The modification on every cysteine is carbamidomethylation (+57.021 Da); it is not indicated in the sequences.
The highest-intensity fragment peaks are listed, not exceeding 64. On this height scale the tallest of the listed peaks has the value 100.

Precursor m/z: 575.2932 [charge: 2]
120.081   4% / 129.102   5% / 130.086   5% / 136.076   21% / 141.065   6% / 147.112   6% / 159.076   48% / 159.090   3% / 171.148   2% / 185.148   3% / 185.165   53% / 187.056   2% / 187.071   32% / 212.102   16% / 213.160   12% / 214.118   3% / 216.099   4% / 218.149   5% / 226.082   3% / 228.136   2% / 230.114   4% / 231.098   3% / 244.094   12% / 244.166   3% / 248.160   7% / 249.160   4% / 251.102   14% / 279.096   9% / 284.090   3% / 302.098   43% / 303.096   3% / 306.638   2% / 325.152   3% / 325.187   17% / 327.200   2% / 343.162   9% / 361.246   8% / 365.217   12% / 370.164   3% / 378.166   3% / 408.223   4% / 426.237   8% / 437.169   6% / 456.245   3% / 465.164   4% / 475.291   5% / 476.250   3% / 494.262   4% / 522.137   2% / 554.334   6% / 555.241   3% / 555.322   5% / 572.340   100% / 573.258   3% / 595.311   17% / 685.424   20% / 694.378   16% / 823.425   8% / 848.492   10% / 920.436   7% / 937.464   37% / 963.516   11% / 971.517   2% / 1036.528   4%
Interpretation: DADYIPNLTK 0.99
PTMs: none; Theoretical neutral mass: 1148.5714 Da; Intensity explained: 60%; Bonds covered: 8 of 9; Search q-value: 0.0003
Fragment annotation: 147.112 = y1+ | 248.160 = y2+ | 361.246 = y3+ | 475.291 = y4+ | 572.340 = y5+ | 685.424 = y6+ | 848.492 = y7+ | 963.516 = y8+ | 187.071 = b2+ | 302.098 = b3+ | 465.164 = b4+ | 129.102 = y1-H2O+ | 130.086 = y1-NH3+ | 554.334 = y5-H2O+ | 555.322 = y5-NH3+ | 284.090 = b3-H2O+ | 159.076 = a2+ | 437.169 = a4+ | 212.102 = internal PN | 228.136 = internal NL | 251.102 = internal DY-CO | 279.096 = internal DY | 325.187 = internal IPN | 426.237 = internal PNLT | 136.076 = imm Y

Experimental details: The proteins had been digested by trypsin. Which instrument and fragmentation? Q Exactive HF and HCD.